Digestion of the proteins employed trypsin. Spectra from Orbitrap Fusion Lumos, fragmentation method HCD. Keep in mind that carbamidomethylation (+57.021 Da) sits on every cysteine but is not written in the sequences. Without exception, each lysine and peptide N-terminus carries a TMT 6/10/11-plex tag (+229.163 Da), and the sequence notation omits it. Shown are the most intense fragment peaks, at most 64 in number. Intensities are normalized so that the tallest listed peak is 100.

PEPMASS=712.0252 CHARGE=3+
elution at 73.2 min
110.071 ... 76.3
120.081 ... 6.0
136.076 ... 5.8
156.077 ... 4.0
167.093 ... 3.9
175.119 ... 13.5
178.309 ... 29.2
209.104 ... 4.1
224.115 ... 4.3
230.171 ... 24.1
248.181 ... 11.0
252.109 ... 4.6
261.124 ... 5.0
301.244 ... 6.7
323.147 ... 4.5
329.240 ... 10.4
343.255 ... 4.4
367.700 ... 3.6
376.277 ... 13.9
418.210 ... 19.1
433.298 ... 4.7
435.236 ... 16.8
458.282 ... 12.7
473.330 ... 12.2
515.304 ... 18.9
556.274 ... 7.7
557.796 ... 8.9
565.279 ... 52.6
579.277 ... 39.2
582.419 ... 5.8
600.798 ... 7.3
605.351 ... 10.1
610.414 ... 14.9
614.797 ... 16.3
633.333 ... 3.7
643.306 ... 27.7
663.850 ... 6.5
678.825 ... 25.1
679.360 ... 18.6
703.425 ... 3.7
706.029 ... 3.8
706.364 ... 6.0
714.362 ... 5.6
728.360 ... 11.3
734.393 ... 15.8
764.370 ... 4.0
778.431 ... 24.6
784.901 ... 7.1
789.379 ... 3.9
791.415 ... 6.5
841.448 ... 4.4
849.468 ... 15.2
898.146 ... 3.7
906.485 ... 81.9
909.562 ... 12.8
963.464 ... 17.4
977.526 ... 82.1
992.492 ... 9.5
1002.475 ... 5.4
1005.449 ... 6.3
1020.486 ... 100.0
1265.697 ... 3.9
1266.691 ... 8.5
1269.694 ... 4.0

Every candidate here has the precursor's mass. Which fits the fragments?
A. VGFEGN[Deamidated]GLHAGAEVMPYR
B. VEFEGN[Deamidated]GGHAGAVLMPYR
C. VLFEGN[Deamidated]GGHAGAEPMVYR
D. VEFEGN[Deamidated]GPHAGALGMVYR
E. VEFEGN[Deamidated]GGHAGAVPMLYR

VEFEGN[Deamidated]GGHAGAVLMPYR, choice B. Matching b and y ions: 4 for A, 21 for B, 2 for C, 7 for D and 19 for E.

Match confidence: 95%
Peak identities: 110.071 = imm(H) | 120.081 = imm(F) | 136.076 = imm(Y) | 175.119 = y1 | 209.104 = internal-HA | 230.171 = tag ion | 252.109 = internal-GGH | 261.124 = internal-PY | 301.244 = a1 | 323.147 = internal-GGHA | 329.240 = b1 | 418.210 = y3-NH3 | 435.236 = y3 | 458.282 = b2 | 557.796 = y10++ | 579.277 = b9++ | 605.351 = b3 | 614.797 = b10++ | 643.306 = b11++ | 678.825 = b12++ | 679.360 = y5 | 706.029 = precursor-H2O+++ | 706.364 = precursor-H2O+++ isotope | 728.360 = b13++ | 734.393 = b4 | 778.431 = y6 | 784.901 = b14++ | 791.415 = b5 | 849.468 = y7 | 906.485 = y8 | 963.464 = b7 | 977.526 = y9 | 992.492 = a8 | 1002.475 = b8-H2O | 1020.486 = b8